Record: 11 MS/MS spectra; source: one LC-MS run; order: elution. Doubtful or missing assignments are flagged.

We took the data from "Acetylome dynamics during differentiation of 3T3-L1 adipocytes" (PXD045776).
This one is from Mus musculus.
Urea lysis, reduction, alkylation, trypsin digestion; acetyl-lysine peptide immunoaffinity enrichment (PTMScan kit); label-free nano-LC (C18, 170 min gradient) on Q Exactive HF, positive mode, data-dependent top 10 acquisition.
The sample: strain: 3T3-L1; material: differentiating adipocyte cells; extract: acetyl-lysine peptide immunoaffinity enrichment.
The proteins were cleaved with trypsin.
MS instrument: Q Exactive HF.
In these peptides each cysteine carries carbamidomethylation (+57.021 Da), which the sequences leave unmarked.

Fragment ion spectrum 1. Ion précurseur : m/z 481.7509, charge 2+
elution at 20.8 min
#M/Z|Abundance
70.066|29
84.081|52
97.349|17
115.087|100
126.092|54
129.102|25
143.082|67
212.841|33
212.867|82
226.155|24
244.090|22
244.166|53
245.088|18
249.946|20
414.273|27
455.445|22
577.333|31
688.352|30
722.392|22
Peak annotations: 244.166 y2; 414.273 y3; 577.333 y4; 143.082 b2; 129.102 y1-H2O; 226.155 y2-H2O; 115.087 a2; 70.066 immonium P; 84.081 immonium K-NH3; 126.092 immonium K(ac)-NH3
Peptide call: AADQYK(+42.01)PK
How sure: almost certain

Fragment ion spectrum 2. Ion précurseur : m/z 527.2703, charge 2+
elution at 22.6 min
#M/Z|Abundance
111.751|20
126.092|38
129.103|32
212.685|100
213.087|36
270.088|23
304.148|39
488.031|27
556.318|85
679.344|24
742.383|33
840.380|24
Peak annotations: 556.318 y4; 742.383 y6; 213.087 b2; 126.092 immonium K(ac)-NH3
Peptide call: DPVADPNK(+42.01)R
How sure: highly likely

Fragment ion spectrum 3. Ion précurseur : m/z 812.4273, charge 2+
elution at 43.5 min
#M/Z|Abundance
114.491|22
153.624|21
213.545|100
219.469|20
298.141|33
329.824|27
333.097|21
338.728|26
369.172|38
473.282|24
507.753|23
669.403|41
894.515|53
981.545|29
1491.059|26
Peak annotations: 473.282 y4; 669.403 y6; 894.515 y8; 981.545 y9; 298.141 b3-H2O; 369.172 b4-H2O
Peptide call: (+42.01)-ATTAQQSPQPVAGK(+42.01)R
How sure: highly likely

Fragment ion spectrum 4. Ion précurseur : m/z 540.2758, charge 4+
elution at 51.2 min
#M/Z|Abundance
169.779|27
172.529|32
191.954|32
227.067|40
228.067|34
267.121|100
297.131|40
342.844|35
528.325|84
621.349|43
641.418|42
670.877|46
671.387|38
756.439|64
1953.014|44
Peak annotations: 528.325 y4; 641.418 y5; 756.439 y6; 621.349 y10++; 670.877 y11++; 227.067 b2-NH3
Peptide call: DQGDK(+42.01)TMVLEDKDLPQRK
How sure: highly likely

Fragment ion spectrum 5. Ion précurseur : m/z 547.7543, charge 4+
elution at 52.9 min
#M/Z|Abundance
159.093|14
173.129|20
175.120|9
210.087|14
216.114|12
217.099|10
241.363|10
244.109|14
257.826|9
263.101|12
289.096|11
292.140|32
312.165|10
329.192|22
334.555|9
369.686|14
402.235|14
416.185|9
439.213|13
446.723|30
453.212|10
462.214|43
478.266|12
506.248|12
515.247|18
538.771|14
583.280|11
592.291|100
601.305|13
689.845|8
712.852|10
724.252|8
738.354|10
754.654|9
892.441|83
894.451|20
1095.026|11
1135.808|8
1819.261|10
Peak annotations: 175.120 y1; 329.192 y3; 601.305 y6; 738.354 y7; 369.686 y7++; 892.441 y9; 446.723 y9++; 515.247 y10++; 592.291 y12++; 712.852 y15++; 312.165 y3-NH3; 506.248 y10-H2O++; 583.280 y12-H2O++; 216.114 int(GW-CO); 244.109 int(GW); 289.096 int(CAG); 292.140 int(PGH); 159.093 immonium W
Peptide call: GTCAGWMAGIPGHPGHNGTPGR
How sure: highly likely

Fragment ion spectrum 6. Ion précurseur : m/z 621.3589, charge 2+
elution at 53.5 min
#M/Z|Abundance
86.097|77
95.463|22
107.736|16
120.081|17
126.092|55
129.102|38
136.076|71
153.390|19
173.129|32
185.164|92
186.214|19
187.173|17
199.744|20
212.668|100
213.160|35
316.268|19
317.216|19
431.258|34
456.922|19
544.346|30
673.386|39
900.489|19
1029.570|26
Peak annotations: 317.216 y2; 431.258 y3; 544.346 y4; 673.386 y5; 1029.570 y8; 213.160 b2; 129.102 y1-H2O; 185.164 a2; 86.097 immonium L/I; 126.092 immonium K(ac)-NH3
Peptide call: VLENIELNK(+42.01)K
How sure: almost certain

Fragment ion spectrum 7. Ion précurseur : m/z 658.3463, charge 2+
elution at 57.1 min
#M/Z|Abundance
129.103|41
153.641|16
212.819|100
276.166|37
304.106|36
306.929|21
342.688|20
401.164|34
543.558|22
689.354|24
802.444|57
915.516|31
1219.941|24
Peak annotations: 276.166 y2; 689.354 y5; 802.444 y6; 915.516 y7; 401.164 b4
Peptide call: SPDTILQK(+42.01)DTR
How sure: highly likely

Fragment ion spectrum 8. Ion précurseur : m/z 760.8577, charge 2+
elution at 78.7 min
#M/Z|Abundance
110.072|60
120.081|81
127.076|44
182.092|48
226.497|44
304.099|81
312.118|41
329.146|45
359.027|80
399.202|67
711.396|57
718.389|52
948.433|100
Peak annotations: 718.389 y5; 948.433 y7; 329.146 b3; 182.092 b2-H2O; 312.118 b3-NH3
Peptide call: QAEMLDDLMEK(+42.01)R
How sure: highly likely

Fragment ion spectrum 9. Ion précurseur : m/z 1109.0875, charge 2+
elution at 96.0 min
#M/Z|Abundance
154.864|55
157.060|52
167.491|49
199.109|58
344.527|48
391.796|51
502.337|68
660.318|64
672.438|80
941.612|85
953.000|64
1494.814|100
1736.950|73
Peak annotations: 502.337 y4; 672.438 y6; 941.612 y8; 1494.814 y12; 1736.950 y14; 953.000 y16++; 199.109 b2
Peptide call: TPNPANQYQFDK(+42.01)VGILTLR
How sure: highly likely

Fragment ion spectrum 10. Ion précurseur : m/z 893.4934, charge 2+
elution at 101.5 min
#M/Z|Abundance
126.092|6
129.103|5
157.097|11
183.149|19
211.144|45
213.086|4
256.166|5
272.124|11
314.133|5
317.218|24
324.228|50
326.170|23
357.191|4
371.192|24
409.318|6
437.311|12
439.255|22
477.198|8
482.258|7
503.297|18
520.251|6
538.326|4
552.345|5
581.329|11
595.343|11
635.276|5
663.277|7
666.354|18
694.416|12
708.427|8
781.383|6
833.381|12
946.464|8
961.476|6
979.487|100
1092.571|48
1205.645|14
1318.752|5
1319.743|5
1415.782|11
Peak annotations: 317.218 y2; 503.297 y3; 666.354 y4; 781.383 y5; 979.487 y7; 1092.571 y8; 1205.645 y9; 1415.782 y11; 157.097 b2; 256.166 b3; 371.192 b4; 581.329 b6; 694.416 b7; 961.476 y7-H2O; 129.103 a2; 183.149 int(PL-CO); 211.144 int(PL); 213.086 int(DP); 272.124 int(GVD); 314.133 int(PTD); 324.228 int(PLI); 326.170 int(DPL); 357.191 int(WK(+42.01)); 437.311 int(PLII); 439.255 int(DPLI); 477.198 int(PTDY); 520.251 int(YWK(+42.01)); 663.277 int(PTDYW); 833.381 int(PTDYWK(+42.01)); 126.092 immonium K(ac)-NH3
Peptide call: VGVDPLIIPTDYWK(+42.01)K
How sure: almost certain

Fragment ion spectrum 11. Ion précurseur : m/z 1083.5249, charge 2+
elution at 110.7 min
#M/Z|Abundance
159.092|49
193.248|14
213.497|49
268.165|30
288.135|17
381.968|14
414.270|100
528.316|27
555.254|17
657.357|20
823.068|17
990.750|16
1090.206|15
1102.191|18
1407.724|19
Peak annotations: 414.270 y3; 528.316 y4; 657.357 y5; 1407.724 y11; 268.165 int(PK(+42.01)); 288.135 int(TW); 159.092 immonium W
Peptide call: GITWGEDTLMEYLENPK(+42.01)K
How sure: about even